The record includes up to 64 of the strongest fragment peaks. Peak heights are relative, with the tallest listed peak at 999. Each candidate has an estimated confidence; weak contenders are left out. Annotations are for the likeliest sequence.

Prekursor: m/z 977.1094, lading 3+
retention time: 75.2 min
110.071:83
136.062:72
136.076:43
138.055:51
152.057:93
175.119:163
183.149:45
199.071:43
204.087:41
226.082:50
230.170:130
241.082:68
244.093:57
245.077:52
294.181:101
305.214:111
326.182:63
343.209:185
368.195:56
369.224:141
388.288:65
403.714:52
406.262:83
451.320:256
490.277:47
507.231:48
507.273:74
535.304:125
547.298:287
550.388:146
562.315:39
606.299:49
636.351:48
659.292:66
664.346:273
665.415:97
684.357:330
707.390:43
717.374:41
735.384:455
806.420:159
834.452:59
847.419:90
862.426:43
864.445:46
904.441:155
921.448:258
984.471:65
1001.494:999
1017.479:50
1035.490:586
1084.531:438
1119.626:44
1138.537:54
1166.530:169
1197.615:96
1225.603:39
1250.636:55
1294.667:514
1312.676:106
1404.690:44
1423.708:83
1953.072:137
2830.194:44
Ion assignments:
y1 +R	175.119
y3 +PA	343.209
y4 +F	490.277
y5 +G	547.298
y6 +H	684.357
y7 +Y	847.419
y8 +G	904.441
y9 +P	1001.494
b1 +(tmtpro)-T	406.262
b2 +E	535.304
b3 +E	664.346
b4 +A	735.384
b5 +A	806.420
b6 +D	921.448
b8 +GG	1035.490
b9 +M	1166.530
y3-NH3	326.182
y9-NH3	984.471
y10-H3PO4	1084.531
y11-H3PO4	1197.615
y12-H3PO4	1294.667
y13-H3PO4	1423.708
b4-H2O	717.374
b8-H2O	1017.479
a3	636.351
a4	707.390
a9	1138.537
int NE-H2O	226.082
int NE	244.093
int PGYHGF	659.292
H immonium	110.071
Y immonium	136.076
whole tag	305.214
Potential peptides:
- (tmtpro)-TEEAADGGMQNEPLT(ph)PGYHGFPAR (prob. 0.99)
Chemical formula: C117[13C]7H187N32[15N]2O44PS | Explained intensity: 73% | Species: Mus musculus | Observed mass: 2928.306 Da | Residues whose order the peaks leave open: Q10-T15, P22-A23

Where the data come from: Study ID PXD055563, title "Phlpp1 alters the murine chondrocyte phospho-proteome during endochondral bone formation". Organism: Mus musculus. Experimental condition: material: chondrocytes; extract: phosphopeptide enriched (Fe-NTA); fraction: 07. Digestion: trypsin. The instrument was Orbitrap Fusion Lumos.